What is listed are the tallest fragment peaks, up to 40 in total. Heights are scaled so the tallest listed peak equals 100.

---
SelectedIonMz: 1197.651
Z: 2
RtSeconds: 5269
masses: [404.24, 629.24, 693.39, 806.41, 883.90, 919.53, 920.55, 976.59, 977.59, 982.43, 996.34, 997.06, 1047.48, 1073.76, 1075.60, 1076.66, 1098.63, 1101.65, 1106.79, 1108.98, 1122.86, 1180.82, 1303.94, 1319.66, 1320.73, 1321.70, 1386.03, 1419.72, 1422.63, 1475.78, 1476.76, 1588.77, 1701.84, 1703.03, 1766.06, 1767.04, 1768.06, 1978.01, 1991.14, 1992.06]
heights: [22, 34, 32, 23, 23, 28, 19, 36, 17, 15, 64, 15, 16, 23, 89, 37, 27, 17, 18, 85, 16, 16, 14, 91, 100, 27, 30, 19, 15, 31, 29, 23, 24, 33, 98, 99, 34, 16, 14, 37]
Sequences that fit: {"[TMTpro]-LC[Carbamidomethyl]DLLGVPRPQLVPQPGAC[Carbamidomethyl]": 0.90}
Molecular formula: C99[13C]7H177N27[15N]2O29S2
Theoretical neutral mass: 2393.2884 Da
Cleavages seen: 7 of 18
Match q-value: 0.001
Measured neutral mass: 2393.287 Da
Order not fixed by the main ion series: L1-D3, P8-V13, P14-Q15, P16-C19
Fragment matches: 404.24 y4, 629.24 y6, 693.39 b3, 806.41 b4, 919.53 b5, 920.55 b5 isotope, 976.59 b6, 977.59 b6 isotope, 996.34 b15^2+, 1047.48 a7, 1075.60 b7, 1076.66 b7 isotope, 1319.66 y12, 1475.78 y14, 1476.76 y14 isotope, 1588.77 y15, 1701.84 y16, 1766.06 b13, 1767.04 b13 isotope, 1991.14 b15

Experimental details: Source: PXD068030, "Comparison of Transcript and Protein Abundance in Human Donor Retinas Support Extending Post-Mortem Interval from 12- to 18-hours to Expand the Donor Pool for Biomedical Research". The sample derives from Homo sapiens. Sample details: material: retina (macular punch inferior to fovea); mixed in multiplex: post-mortem interval 12 h and 18 h, 7 donors; fraction: high pH fraction 33% acetonitrile. The protease here was trypsin. Setup: Orbitrap Eclipse, CID. Low-resolution MS/MS; allow 0.5 m/z on fragment masses.